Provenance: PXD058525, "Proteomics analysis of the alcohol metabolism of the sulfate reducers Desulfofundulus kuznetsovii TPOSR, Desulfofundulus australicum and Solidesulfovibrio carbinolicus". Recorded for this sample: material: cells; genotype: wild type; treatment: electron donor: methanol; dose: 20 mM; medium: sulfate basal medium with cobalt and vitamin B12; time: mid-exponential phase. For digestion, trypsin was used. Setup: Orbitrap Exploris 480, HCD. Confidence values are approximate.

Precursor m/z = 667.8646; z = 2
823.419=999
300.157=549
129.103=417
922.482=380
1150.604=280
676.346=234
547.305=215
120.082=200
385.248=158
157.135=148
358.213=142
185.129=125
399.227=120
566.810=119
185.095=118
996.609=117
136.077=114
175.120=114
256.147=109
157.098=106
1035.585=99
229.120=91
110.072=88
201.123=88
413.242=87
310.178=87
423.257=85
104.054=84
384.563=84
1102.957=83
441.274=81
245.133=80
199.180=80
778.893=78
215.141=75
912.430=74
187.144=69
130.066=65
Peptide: LADLVFEAGMLR (99%)
Modified residues: none
Precursor error: +6.2 ppm
Explained intensity: 65%
Bond coverage: 7 of 11
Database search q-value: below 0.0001
Source protein: 5'-deoxynucleotidase (C3Y92_02985, A0A4P6HK82)
Neutral mass: 1333.715 Da
Stretches of unproven order: L1-A2, A8-L11
Peaks accounted for: imm(M) (104.054) | imm(F) (120.082) | a2 (157.135) | y1 (175.120) | b2 (185.129) | int(DL-28) (201.123) | int(DL) (229.120) | int(ML) (245.133) | b3 (300.157) | a4 (385.248) | int(ADLV) (399.227) | b4 (413.242) | y5 (547.305) | y6 (676.346) | y7 (823.419) | y8 (922.482) | y9 (1035.585) | y10 (1150.604)